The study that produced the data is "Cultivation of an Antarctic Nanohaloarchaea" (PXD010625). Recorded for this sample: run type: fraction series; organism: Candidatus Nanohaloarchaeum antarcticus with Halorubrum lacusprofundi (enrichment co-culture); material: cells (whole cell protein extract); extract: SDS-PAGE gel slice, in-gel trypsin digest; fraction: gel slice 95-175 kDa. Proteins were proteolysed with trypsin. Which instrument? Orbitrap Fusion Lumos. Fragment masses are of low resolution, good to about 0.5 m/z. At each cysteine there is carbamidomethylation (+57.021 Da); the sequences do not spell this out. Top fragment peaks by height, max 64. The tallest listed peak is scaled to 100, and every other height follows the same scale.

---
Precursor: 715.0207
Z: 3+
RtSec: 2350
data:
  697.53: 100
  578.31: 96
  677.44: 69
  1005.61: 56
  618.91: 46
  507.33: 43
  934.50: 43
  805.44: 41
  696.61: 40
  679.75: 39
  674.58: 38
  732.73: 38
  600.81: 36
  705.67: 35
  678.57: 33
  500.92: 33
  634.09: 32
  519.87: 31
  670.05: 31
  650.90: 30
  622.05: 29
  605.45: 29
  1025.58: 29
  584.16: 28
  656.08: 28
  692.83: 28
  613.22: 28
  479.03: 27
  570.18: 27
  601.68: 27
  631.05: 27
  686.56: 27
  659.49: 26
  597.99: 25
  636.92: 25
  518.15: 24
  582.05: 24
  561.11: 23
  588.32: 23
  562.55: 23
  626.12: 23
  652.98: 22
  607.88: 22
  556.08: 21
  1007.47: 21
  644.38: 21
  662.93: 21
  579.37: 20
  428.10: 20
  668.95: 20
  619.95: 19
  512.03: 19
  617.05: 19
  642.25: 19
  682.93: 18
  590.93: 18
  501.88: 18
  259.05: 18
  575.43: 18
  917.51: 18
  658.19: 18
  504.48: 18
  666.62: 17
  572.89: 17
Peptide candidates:
1. YTEAFGLDAGLAEQVAFGQR (90%)
Modified residues: none
Theoretical neutral mass: 2142.0382 Da
Error: +1.0 ppm
Intensity explained: 30%
Bonds covered: 8 of 19
Neutral mass: 2142.040 Da
Stretches of unproven order: Y1-A9, F17-R20
Peak identities: {"504.48": "b10-H2O++", "507.33": "y4", "578.31": "y5", "579.37": "y5 iso1", "588.32": "y11++", "605.45": "b12++", "670.05": "b13++", "677.44": "y6", "678.57": "y6 iso1", "805.44": "y7", "917.51": "y8-NH3", "934.50": "y8", "1005.61": "y9", "1007.47": "b10-H2O", "1025.58": "b10"}